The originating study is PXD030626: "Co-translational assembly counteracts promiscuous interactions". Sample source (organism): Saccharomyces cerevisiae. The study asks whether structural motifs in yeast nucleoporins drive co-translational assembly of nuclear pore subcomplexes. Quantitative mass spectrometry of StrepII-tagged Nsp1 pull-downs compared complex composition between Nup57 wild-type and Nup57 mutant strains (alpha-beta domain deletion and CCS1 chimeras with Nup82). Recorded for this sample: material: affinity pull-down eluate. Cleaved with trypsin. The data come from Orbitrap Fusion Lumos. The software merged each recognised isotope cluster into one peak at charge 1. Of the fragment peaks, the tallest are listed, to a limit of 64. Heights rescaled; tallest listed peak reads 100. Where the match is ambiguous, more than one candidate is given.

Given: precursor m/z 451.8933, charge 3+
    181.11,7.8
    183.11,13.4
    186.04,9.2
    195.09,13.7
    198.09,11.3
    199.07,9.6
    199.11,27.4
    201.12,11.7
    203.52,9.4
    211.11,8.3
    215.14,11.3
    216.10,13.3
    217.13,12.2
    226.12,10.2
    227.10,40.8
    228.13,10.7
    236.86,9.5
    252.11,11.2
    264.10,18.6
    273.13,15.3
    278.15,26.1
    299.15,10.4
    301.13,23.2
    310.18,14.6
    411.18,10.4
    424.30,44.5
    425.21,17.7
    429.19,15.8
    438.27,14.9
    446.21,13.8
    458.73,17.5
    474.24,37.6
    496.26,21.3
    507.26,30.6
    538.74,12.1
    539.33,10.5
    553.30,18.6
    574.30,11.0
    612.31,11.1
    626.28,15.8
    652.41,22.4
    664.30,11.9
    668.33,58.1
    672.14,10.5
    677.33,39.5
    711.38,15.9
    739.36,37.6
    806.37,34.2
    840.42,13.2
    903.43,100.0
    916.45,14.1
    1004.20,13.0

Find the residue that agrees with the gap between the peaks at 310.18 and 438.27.
A residue mass of 128.09, that of lysine (K), matches the observed gap of 128.09.

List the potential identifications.
1) QSLNATAN(+0.98)DKYK (prob. 99%)

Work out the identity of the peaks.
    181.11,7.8 [n/a]
    183.11,13.4 [n/a]
    186.04,9.2 [n/a]
    195.09,13.7 [n/a]
    198.09,11.3 [b2-18]
    199.07,9.6 [b2-17]
    199.11,27.4 [n/a]
    201.12,11.7 [n/a]
    203.52,9.4 [n/a]
    211.11,8.3 [n/a]
    215.14,11.3 [n/a]
    216.10,13.3 [b2]
    217.13,12.2 [n/a]
    226.12,10.2 [n/a]
    227.10,40.8 [n/a]
    228.13,10.7 [n/a]
    236.86,9.5 [n/a]
    252.11,11.2 [n/a]
    264.10,18.6 [n/a]
    273.13,15.3 [n/a]
    278.15,26.1 [n/a]
    299.15,10.4 [n/a]
    301.13,23.2 [n/a]
    310.18,14.6 [y2]
    411.18,10.4 [n/a]
    424.30,44.5 [n/a]
    425.21,17.7 [b4-18]
    429.19,15.8 [n/a]
    438.27,14.9 [y3]
    446.21,13.8 [p-17^3]
    458.73,17.5 [n/a]
    474.24,37.6 [n/a]
    496.26,21.3 [b5-18]
    507.26,30.6 [n/a]
    538.74,12.1 [n/a]
    539.33,10.5 [n/a]
    553.30,18.6 [y4]
    574.30,11.0 [n/a]
    612.31,11.1 [n/a]
    626.28,15.8 [n/a]
    652.41,22.4 [n/a]
    664.30,11.9 [n/a]
    668.33,58.1 [y5]
    672.14,10.5 [n/a]
    677.33,39.5 [n/a]
    711.38,15.9 [n/a]
    739.36,37.6 [y6]
    806.37,34.2 [n/a]
    840.42,13.2 [y7]
    903.43,100.0 [n/a]
    916.45,14.1 [n/a]
    1004.20,13.0 [n/a]

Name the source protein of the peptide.
Dihydrolipoyllysine-residue acetyltransferase component of pyruvate dehydrogenase complex, mitochondrial (LAT1, P12695), residues 293 to 304.

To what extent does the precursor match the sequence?
Taking 451.8930 as the calculated m/z, the error equals +0.6 ppm.